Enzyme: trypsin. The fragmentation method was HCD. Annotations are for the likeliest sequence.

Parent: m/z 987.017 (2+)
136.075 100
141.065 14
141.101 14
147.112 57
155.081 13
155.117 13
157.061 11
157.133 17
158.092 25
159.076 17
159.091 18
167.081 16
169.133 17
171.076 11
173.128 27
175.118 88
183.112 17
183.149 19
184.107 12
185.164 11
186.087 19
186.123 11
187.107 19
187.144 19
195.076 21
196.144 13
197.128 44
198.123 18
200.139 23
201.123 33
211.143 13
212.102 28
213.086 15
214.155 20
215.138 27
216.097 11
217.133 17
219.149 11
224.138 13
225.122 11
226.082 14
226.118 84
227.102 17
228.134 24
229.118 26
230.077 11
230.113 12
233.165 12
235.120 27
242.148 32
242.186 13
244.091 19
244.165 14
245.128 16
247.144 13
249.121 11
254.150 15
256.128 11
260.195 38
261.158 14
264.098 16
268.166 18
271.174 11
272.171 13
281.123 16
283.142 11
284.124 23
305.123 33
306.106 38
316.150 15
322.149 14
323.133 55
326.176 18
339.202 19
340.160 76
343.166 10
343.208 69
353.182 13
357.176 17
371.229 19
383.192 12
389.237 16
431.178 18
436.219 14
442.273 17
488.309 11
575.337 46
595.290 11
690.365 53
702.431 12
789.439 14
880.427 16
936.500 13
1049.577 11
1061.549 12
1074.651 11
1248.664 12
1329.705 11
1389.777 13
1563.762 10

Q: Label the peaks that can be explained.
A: [(147.112, "y1 +K"), (260.195, "y2 +I"), (389.237, "y3 +E"), (488.309, "y4 +V"), (575.337, "y5 +S"), (690.365, "y6 +N(deam)"), (789.439, "y7 +V"), (936.500, "y8 +F"), (1049.577, "y9 +I"), (212.102, "b2 +NP"), (340.160, "b3 +Q"), (242.186, "y2-H2O"), (371.229, "y3-H2O"), (195.076, "b2-NH3"), (322.149, "b3-H2O"), (323.133, "b3-NH3"), (436.219, "b4-NH3"), (184.107, "a2"), (316.150, "int. SVE"), (339.202, "int. PQL"), (357.176, "int. LQD"), (431.178, "int. N(deam)SVE")]

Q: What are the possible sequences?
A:
  NPQLQDLDIFVN(deam)SVEIK [0.99]

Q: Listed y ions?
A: y1, y2, y3, y4, y5, y6, y7, y8 and y9.

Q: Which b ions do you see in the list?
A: b2 and b3.